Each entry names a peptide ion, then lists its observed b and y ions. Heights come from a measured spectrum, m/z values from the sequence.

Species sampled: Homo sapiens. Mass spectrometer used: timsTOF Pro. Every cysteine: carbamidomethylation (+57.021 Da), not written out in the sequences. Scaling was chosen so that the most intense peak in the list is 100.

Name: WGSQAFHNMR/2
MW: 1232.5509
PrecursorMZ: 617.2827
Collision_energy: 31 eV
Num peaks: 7
306.159 90 y2
420.202 100 y3
557.261 73 y4
775.367 37 y6
903.425 23 y7
990.457 11 y8
1047.479 46 y9

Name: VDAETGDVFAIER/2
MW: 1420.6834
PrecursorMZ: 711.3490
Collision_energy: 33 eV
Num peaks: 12
304.162 83 y2
415.182 45 b4
516.230 95 b5
573.251 17 b6
635.351 37 y5
734.420 83 y6
787.347 35 b8
849.446 42 y7
906.468 83 y8
1007.516 100 y9
1118.536 70 b11
1136.558 75 y10

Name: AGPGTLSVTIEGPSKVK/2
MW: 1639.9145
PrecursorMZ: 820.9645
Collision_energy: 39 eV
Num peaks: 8
558.361 69 y5
615.382 58 y6
683.372 50 b8
744.425 100 y7
958.557 39 y9
1057.625 18 y10
1144.657 53 y11
1358.789 15 y13

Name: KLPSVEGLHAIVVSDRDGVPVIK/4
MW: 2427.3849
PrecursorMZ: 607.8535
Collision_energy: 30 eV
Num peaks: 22
242.186 45 b2
442.272 24 y8²⁺
456.318 36 y4
499.785 29 y9²⁺
592.835 62 y11²⁺
612.408 57 y6
642.370 91 y12²⁺
711.404 25 b7
734.430 34 y14²⁺
773.435 13 b15²⁺
802.960 30 y15²⁺
824.488 34 b8
859.502 46 y16²⁺
883.536 58 y8
888.012 39 y17²⁺
952.534 100 y18²⁺
1035.571 29 b20²⁺
1045.584 90 y20²⁺
1085.105 46 b21²⁺
1085.595 20 y10
1184.663 42 y11
1283.732 22 y12

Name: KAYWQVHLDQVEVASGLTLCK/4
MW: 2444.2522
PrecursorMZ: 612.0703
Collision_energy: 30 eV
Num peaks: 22
307.143 60 y2
389.710 46 y7²⁺
420.228 69 y3
521.275 100 y4
539.284 23 y10²⁺
549.282 31 b4
571.293 64 b9²⁺
634.359 11 y5
635.322 84 b10²⁺
677.341 32 b5
684.857 32 b11²⁺
691.381 63 y6
749.378 48 b12²⁺
776.409 48 b6
778.413 64 y7
849.450 60 y8
913.468 9 b7
948.518 9 y9
1026.552 30 b8
1077.561 21 y10
1141.579 20 b9
1667.854 9 b14

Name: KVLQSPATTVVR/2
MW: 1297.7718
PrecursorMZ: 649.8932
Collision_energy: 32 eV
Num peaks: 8
274.187 84 y2
474.303 29 y4
556.345 94 b5
743.441 84 y7
830.473 13 y8
958.532 35 y9
1071.616 100 y10
1170.684 57 y11

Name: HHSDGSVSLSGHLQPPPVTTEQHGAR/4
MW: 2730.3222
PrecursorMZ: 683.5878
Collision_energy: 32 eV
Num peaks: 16
275.125 13 b2
440.236 31 y4
450.220 63 y8²⁺
568.295 61 y5
601.271 100 b12²⁺
645.333 59 y12²⁺
657.813 91 b13²⁺
697.338 13 y6
721.842 83 b14²⁺
798.385 37 y7
899.433 53 y8
920.422 50 b9
1095.554 29 y10
1146.554 20 b22²⁺
1192.607 60 y11
1442.677 31 b14

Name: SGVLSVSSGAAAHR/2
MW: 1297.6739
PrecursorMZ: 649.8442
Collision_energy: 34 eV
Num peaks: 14
244.129 36 b3
312.178 9 y2
357.213 29 b4
383.215 26 y3
444.245 26 b5
454.252 25 y4
525.289 17 y5
543.314 27 b6
582.311 40 y6
669.343 46 y7
756.375 100 y8
855.443 22 y9
942.475 76 y10
1055.559 20 y11

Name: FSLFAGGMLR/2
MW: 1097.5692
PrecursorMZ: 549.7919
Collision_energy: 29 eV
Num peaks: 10
235.108 12 b2
288.203 9 y2
348.192 41 b3
419.243 20 y3
476.265 34 y4
533.286 32 y5
604.324 100 y6
751.392 94 y7
864.476 14 y8
951.508 7 y9

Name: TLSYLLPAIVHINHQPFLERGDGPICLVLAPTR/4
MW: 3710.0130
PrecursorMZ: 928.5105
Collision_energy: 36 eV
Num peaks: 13
215.139 100 b2
373.219 83 y3
444.257 84 y4
465.234 16 b4
578.318 33 b5
656.409 28 y6
691.403 46 b6
769.493 61 y7
929.524 19 y8
1070.073 35 y19²⁺
1195.624 55 y21²⁺
1196.682 14 y11
1510.816 29 y27²⁺

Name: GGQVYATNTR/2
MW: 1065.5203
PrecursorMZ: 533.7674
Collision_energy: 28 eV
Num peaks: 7
342.177 39 b4
390.210 26 y3
491.257 58 y4
562.294 65 y5
677.325 12 b7
725.358 100 y6
824.426 81 y7

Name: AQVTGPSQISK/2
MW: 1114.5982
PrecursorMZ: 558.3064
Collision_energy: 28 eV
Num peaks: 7
299.171 100 b3
475.287 13 y4
659.372 77 y6
716.394 61 y7
769.384 58 b8
817.441 29 y8
916.510 67 y9

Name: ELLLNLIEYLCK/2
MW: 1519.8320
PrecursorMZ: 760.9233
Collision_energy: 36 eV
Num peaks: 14
243.134 67 b2
307.143 61 y2
356.218 100 b3
420.228 51 y3
583.291 28 y4
583.345 23 b5
696.429 61 b6
712.333 67 y5
825.417 78 y6
938.502 35 y7
938.556 27 b8
1052.544 80 y8
1165.629 27 y9
1278.713 23 y10